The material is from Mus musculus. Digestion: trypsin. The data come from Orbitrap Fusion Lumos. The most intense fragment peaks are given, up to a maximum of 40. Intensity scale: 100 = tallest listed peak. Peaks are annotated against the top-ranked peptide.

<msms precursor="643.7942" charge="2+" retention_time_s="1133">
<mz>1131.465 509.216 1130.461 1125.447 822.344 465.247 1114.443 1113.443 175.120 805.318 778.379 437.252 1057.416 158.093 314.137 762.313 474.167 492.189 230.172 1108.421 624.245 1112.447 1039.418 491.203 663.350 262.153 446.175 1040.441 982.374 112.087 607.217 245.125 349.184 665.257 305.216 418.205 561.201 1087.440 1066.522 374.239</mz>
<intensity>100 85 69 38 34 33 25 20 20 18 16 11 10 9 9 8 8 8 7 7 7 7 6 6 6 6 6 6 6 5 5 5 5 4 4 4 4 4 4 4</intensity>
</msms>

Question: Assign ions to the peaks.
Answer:
175.120 y1
262.153 y2
349.184 y3
509.216 y4
624.245 y5
822.344 y7
465.247 b1
663.350 b3
778.379 b4
158.093 y1-NH3
245.125 y2-NH3
491.203 y4-H2O
492.189 y4-NH3
607.217 y5-NH3
805.318 y7-NH3
437.252 a1
314.137 internal PTD
474.167 internal PTDC(cam)
561.201 internal PTDC(cam)S
112.087 imm R-NH3
305.216 cleaved tag

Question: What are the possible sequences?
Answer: (tmtpro)-C(cam)PTDC(cam)SSR (prob. 99%)